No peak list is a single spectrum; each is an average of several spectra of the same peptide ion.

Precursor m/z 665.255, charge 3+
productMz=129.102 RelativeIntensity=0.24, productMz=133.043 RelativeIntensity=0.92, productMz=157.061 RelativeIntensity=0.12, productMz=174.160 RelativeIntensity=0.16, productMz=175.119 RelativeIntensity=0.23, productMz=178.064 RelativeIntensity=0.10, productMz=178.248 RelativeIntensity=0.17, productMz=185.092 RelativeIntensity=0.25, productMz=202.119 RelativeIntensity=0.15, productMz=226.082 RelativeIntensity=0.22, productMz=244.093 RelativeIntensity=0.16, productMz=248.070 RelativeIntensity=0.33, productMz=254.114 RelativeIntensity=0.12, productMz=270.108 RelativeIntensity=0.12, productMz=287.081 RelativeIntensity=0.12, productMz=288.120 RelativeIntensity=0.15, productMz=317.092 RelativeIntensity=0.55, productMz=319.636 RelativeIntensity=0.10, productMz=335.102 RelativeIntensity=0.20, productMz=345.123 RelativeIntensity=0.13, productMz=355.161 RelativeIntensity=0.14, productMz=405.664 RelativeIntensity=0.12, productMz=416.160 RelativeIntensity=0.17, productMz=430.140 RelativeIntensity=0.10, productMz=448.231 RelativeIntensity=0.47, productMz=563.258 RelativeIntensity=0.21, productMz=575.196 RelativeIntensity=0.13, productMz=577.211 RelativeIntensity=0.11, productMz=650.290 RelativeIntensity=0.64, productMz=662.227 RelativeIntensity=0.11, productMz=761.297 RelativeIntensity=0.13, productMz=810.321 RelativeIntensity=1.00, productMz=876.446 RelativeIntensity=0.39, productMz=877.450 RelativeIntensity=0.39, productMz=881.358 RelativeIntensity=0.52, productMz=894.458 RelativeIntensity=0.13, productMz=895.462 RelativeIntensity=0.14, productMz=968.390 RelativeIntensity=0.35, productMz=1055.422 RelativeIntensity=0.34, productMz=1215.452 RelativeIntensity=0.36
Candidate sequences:
  [+42.0106]-AAC[+57.0215]TM[+15.9949]SVC[+57.0215]SSAC[+57.0215]SDSWR (prob. 0.99)
Modified residues: acetylation on the N-terminus, carbamidomethylation on C3, oxidation on M5, carbamidomethylation on C8 and carbamidomethylation on C12
Share of listed intensity explained: 67%
Fragment matches: 810.321 (y6+); 133.043 (imm. C(cam)); 650.290 (y5+); 317.092 (int(C[+57.0215]SS-H2O)); 881.358 (y7+); 448.231 (y3+); 1215.452 (y10+); 968.390 (y8+); 1055.422 (y9+); 248.070 (int(C[+57.0215]S)); 185.092 (b2+); 175.119 (y1+); 563.258 (y4+); 335.102 (int(C[+57.0215]SS)); 761.297 (b7-H2O+); 575.196 (b5-H2O+); 345.123 (b3+); 405.664 (y6++); 662.227 (b6-H2O+)

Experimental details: organism=Homo sapiens. Fragmentation = HCD.